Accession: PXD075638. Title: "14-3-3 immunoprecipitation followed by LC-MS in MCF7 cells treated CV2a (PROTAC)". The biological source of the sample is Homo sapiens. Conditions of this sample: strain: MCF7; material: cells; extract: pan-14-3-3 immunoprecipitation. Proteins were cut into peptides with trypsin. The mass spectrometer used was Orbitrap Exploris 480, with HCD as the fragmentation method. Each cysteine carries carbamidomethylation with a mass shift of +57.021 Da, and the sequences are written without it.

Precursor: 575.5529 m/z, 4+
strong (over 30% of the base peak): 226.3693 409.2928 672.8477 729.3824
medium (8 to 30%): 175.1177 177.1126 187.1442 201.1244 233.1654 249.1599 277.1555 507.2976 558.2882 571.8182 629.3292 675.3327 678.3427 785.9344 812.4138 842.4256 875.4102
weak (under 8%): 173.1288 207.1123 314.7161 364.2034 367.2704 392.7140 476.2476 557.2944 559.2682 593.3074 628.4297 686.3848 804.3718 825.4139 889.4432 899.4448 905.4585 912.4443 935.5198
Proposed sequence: IAQSEAELISDEAQADLALRR [90%]
Chemical formula: C96H163N29O36
Calculated mass: 2298.1816 Da
Precursor mass error: +0.4 ppm
Explained intensity: 44%
Backbone bonds with an ion: 8 of 20
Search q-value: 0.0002
Source protein: Unconventional myosin-VI (MYO6, Q9UM54)
Location: 1016-1036
Taxon: Homo sapiens
Neutral mass: 2298.182 Da
Fragment assignments:
| m/z | ion |
|---|---|
| 175.1177 | y1 |
| 628.4297 | y5 |
| 314.7161 | y5++ |
| 507.2976 | y9++ |
| 571.8182 | y10++ |
| 629.3292 | y11++ |
| 672.8477 | y12++ |
| 729.3824 | y13++ |
| 785.9344 | y14++ |
| 842.4256 | b8 |
| 825.4139 | b8-NH3 |
| 173.1288 | int IS-CO |
| 201.1244 | int IS |